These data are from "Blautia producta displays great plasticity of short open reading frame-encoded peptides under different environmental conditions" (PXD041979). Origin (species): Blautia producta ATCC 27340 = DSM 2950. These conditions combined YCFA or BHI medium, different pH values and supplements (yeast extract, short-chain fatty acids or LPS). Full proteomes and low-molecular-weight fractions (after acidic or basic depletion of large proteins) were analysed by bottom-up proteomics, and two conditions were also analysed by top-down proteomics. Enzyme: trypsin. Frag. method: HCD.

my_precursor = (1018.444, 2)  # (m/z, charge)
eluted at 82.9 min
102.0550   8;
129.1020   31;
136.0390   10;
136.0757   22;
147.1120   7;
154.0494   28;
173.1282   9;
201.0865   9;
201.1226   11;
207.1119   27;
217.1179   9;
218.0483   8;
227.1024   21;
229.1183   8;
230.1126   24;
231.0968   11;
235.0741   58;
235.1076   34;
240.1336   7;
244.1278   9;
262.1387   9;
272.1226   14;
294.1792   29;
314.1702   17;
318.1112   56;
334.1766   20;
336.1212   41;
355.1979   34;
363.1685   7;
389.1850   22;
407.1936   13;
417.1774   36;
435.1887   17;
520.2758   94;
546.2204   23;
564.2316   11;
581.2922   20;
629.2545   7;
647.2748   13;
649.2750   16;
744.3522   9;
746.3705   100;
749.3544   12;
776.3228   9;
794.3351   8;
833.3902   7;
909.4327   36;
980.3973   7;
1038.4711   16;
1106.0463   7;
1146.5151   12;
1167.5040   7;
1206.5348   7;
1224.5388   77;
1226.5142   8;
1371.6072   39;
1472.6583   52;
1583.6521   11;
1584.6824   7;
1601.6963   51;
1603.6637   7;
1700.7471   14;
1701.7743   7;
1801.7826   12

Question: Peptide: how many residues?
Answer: Residues: 17.

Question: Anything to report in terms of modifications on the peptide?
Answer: Yes. What should be reported: oxidation on M2.

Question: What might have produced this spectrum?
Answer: SM[Oxidation]TVETFGEEYPEPEKF
Estimated confidence: 99%

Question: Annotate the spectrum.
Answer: y_6 746.37; y_4 520.28; y_10 1224.54; b_2 235.07; b_3-H2O 318.11; y_12 1472.66; y_13 1601.70; b_3 336.12; y_11 1371.61; b_4-H2O 417.18; y_7 909.43; int PEK 355.20; y_2 294.18; b_5-H2O 546.22; imm Y 136.08; int PE 227.10; int PEPEK 581.29; b_4 435.19; y_8 1038.47; b_3-CH4SO 272.12; b_6-H2O 647.27; a_4 407.19; int TV 201.12; int ET 231.10; b_5 564.23; int TV-CO 173.13; b_11-CH4SO 1226.51; int VE 229.12; imm E 102.06; b_7-H2O 794.34; y_13-NH3 1584.68; y_10-H2O 1206.53; b_9-H2O 980.40

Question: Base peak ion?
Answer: Peak m/z 746.3705 -> y_6: the last 6 residues (PEPEKF), charge 1+.

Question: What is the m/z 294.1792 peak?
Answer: Ion: y_2. m/z: 294.1792. Corresponds to the last 2 residues (KF), charge 1+.

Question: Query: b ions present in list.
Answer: b2, b3, b4 and b5.